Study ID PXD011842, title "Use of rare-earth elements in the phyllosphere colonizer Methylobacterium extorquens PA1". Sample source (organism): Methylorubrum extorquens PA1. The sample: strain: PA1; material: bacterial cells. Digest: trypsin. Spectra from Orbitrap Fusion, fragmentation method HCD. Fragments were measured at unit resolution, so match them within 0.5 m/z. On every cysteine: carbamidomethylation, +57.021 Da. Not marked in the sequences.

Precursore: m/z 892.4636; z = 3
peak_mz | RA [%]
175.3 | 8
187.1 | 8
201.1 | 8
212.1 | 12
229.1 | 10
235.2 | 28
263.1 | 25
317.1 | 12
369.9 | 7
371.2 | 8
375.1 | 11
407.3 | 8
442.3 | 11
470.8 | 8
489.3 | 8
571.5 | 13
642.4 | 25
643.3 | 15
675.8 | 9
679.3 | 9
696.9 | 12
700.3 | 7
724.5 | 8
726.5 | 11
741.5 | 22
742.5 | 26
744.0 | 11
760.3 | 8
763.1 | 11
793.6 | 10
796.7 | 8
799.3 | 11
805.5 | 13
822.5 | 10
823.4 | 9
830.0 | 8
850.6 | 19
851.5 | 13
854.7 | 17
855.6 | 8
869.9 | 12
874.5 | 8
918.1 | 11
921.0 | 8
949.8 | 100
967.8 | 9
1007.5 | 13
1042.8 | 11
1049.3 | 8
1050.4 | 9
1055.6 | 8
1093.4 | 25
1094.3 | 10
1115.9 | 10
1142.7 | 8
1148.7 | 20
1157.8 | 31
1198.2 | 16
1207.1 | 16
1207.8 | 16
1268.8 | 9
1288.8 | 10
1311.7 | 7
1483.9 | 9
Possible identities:
#1 VYVETADPFERELYLGYVLDRK | 90%
Calculated mass: 2674.3643 Da; Precursor mass error: +1.8 ppm; Bond coverage: 10 of 21; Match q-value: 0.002; Protein: Succinate--CoA ligase [ADP-forming] subunit beta (mtkA, A0A1S1P402); Protein's organism: Methylorubrum extorquens; Measured neutral mass: 2674.369 Da
Assignments:
a2 235.2
b2 263.1
b7-H2O 760.3
y12^2+ 763.1
y6 793.6
y7 850.6
y7 iso1 851.5
y15^2+ 949.8
y16^2+ 1007.5
y17^2+ 1042.8
y18^2+ 1093.4
y19-H2O^2+ 1148.7
y19^2+ 1157.8
y20-H2O^2+ 1198.2
y20^2+ 1207.1
y21^2+ 1288.8